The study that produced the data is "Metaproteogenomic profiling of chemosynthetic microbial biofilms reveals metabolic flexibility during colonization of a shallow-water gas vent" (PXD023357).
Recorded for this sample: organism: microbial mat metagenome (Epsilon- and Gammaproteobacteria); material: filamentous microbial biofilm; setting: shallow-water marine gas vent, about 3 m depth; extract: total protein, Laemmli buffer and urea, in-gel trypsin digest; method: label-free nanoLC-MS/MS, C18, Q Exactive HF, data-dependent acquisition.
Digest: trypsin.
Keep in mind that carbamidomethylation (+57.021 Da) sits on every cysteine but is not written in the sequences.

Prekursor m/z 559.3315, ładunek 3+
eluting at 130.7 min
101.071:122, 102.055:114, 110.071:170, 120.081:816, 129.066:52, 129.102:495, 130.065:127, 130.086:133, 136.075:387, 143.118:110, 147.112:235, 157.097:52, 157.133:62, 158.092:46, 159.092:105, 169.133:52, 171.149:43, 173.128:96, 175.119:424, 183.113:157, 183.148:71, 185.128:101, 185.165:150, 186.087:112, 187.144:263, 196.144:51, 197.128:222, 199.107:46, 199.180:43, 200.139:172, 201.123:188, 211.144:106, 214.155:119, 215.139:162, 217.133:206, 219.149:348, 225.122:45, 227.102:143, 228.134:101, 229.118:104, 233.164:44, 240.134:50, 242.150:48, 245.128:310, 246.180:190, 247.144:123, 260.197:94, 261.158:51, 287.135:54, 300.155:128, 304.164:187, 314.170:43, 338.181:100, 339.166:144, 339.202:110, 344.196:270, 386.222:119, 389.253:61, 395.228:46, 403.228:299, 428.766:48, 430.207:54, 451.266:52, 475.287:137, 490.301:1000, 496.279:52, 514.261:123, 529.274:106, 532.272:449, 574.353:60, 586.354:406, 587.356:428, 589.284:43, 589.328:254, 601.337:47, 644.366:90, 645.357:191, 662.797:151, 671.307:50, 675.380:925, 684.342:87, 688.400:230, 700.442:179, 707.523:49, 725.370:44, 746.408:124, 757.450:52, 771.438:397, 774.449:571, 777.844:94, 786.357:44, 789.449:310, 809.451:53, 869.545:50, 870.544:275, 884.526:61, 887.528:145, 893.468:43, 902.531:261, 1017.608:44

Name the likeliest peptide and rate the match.
KFLGEITLVGQPFVK
How sure: 0.99

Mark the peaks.
- y1, 147.112
- y2, 246.180
- y3++, 197.128
- y4, 490.301
- y6, 675.380
- y7, 774.449
- y8, 887.528
- y12++, 644.366
- b3, 389.253
- b6, 688.400
- b7, 789.449
- b7++, 395.228
- b8, 902.531
- y1-H2O, 129.102
- y1-NH3, 130.086
- y5-NH3, 601.337
- b7-H2O, 771.438
- b7-H2O++, 386.222
- b8-H2O, 884.526
- internal LGE, 300.155
- internal PFV, 344.196
- internal GQPF, 430.207
- imm(Q), 101.071
- imm(E), 102.055
- imm(F), 120.081

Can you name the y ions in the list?
y1, y2, y3, y4, y6, y7, y8 and y12.

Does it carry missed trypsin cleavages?
1 skipped, after K1.

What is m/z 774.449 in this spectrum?
The annotation at m/z 774.449 is y7, which stands for the last 7 residues (VGQPFVK), charge 1+.